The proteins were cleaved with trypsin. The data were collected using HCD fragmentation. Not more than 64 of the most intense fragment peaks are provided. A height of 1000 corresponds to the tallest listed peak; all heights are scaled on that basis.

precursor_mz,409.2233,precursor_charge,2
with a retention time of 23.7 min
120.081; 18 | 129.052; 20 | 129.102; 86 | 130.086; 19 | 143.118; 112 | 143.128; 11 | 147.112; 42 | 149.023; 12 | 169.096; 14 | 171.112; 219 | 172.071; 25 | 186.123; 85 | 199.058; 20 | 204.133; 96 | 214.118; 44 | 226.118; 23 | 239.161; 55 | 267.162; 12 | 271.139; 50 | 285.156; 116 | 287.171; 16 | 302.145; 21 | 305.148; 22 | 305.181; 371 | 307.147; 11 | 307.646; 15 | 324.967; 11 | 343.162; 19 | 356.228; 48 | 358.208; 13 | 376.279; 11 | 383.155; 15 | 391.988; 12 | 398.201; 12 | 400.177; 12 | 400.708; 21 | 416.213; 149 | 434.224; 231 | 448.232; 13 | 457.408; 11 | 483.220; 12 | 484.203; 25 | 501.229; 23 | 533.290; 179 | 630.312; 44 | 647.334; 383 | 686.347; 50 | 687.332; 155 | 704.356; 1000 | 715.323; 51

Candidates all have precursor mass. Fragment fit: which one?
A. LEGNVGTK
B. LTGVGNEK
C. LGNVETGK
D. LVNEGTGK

C; LGNVETGK.

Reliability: 0.99
Matched peaks: y(1) (147.11) | y(2) (204.13) | y(3) (305.18) | y(4) (434.22) | y(5) (533.29) | y(6) (647.33) | y(7) (704.36) | b(2) (171.11) | b(3) (285.16) | y(1)-H2O (129.10) | y(1)-NH3 (130.09) | y(2)-H2O (186.12) | y(3)-H2O (287.17) | y(4)-H2O (416.21) | y(6)-NH3 (630.31) | y(7)-H2O (686.35) | y(7)-NH3 (687.33) | a(2) (143.12) | p-NH3 2+ (400.71) | int. GN (172.07) | int. NV (214.12) | int. GNV (271.14) | int. NVE (343.16)